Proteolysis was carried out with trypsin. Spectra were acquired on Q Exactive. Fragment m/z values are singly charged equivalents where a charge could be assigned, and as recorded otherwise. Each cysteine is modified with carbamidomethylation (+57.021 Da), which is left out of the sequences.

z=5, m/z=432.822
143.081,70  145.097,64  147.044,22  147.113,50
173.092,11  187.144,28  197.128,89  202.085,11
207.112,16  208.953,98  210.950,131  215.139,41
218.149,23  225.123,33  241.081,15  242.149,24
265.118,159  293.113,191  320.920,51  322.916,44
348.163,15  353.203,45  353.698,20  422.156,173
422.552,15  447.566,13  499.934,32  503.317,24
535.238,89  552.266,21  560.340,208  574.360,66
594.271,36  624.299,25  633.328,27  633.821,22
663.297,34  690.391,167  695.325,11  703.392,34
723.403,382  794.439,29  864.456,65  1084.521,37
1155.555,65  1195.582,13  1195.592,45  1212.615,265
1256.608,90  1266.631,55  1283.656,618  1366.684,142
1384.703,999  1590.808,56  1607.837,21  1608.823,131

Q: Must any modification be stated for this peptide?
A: No modification to report.

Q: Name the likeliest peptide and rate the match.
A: YEELQITAGRHGDSVRNSK
Match confidence: 99%

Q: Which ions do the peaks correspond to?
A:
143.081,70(?)  145.097,64(internal-TA-CO)  147.044,22(?)  147.113,50(y(1))
173.092,11(internal-TA)  187.144,28(internal-IT-CO)  197.128,89(internal-IT-H2O)  202.085,11(?)
207.112,16(?)  208.953,98(?)  210.950,131(?)  215.139,41(internal-IT)
218.149,23(?)  225.123,33(?)  241.081,15(?)  242.149,24(internal-LQ)
265.118,159(a(2))  293.113,191(b(2))  320.920,51(?)  322.916,44(?)
348.163,15(?)  353.203,45(?)  353.698,20(?)  422.156,173(b(3))
422.552,15(?)  447.566,13(?)  499.934,32(y(14)^3+)  503.317,24(?)
535.238,89(b(4))  552.266,21(?)  560.340,208(?)  574.360,66(?)
594.271,36(?)  624.299,25(?)  633.328,27(y(12)-H2O^2+)  633.821,22(y(12)-NH3^2+)
663.297,34(b(5))  690.391,167(y(6))  695.325,11(?)  703.392,34(?)
723.403,382(?)  794.439,29(?)  864.456,65(?)  1084.521,37(?)
1155.555,65(?)  1195.582,13(?)  1195.592,45(y(11)-NH3)  1212.615,265(y(11))
1256.608,90(?)  1266.631,55(y(12)-NH3)  1283.656,618(y(12))  1366.684,142(y(13)-H2O)
1384.703,999(y(13))  1590.808,56(?)  1607.837,21(y(15)-H2O)  1608.823,131(y(15)-NH3)